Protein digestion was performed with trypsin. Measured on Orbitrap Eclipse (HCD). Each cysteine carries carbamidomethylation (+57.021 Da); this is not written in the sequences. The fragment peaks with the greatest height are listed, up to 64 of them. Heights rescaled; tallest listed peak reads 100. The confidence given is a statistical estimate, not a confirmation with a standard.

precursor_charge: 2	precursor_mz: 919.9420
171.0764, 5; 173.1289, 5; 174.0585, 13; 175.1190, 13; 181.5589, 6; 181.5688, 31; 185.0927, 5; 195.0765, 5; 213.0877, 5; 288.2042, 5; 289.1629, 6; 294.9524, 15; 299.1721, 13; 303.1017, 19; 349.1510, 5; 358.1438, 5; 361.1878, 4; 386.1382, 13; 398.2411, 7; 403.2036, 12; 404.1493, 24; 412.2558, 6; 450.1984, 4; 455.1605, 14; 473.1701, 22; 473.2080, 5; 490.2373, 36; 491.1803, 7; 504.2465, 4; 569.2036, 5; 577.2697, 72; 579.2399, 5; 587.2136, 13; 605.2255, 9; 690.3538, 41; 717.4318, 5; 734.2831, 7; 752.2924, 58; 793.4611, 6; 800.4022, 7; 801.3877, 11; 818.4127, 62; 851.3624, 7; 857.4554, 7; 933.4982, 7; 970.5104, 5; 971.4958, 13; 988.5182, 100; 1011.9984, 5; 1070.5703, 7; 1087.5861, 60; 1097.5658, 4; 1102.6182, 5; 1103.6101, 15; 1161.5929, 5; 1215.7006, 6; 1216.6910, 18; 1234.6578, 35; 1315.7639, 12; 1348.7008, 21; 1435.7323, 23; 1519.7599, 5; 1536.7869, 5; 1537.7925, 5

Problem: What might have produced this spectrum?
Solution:
- (+42.01)-METSNFVK(+42.01)QLSSNNR - very high

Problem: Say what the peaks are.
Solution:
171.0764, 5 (?); 173.1289, 5 (?); 174.0585, 13 (b1+); 175.1190, 13 (y1+); 181.5589, 6 (?); 181.5688, 31 (?); 185.0927, 5 (?); 195.0765, 5 (?); 213.0877, 5 (?); 288.2042, 5 (?); 289.1629, 6 (y2+); 294.9524, 15 (?); 299.1721, 13 (internal K(+42.01)Q); 303.1017, 19 (b2+); 349.1510, 5 (internal SNF); 358.1438, 5 (?); 361.1878, 4 (internal NFV); 386.1382, 13 (b3-H2O+); 398.2411, 7 (internal VK(+42.01)Q); 403.2036, 12 (y3+); 404.1493, 24 (b3+); 412.2558, 6 (internal K(+42.01)QL); 450.1984, 4 (internal TSNF); 455.1605, 14 (?); 473.1701, 22 (b4-H2O+); 473.2080, 5 (y4-NH3+); 490.2373, 36 (y4+); 491.1803, 7 (b4+); 504.2465, 4 (?); 569.2036, 5 (?); 577.2697, 72 (y5+); 579.2399, 5 (?); 587.2136, 13 (b5-H2O+); 605.2255, 9 (b5+); 690.3538, 41 (y6+); 717.4318, 5 (?); 734.2831, 7 (b6-H2O+); 752.2924, 58 (b6+); 793.4611, 6 (?); 800.4022, 7 (y7-H2O+); 801.3877, 11 (y7-NH3+); 818.4127, 62 (y7+); 851.3624, 7 (b7+); 857.4554, 7 (?); 933.4982, 7 (?); 970.5104, 5 (y8-H2O+); 971.4958, 13 (y8-NH3+); 988.5182, 100 (y8+); 1011.9984, 5 (?); 1070.5703, 7 (y9-NH3+); 1087.5861, 60 (y9+); 1097.5658, 4 (?); 1102.6182, 5 (?); 1103.6101, 15 (?); 1161.5929, 5 (?); 1215.7006, 6 (?); 1216.6910, 18 (?); 1234.6578, 35 (y10+); 1315.7639, 12 (?); 1348.7008, 21 (y11+); 1435.7323, 23 (y12+); 1519.7599, 5 (y13-NH3+); 1536.7869, 5 (y13+); 1537.7925, 5 (y13+ 13C)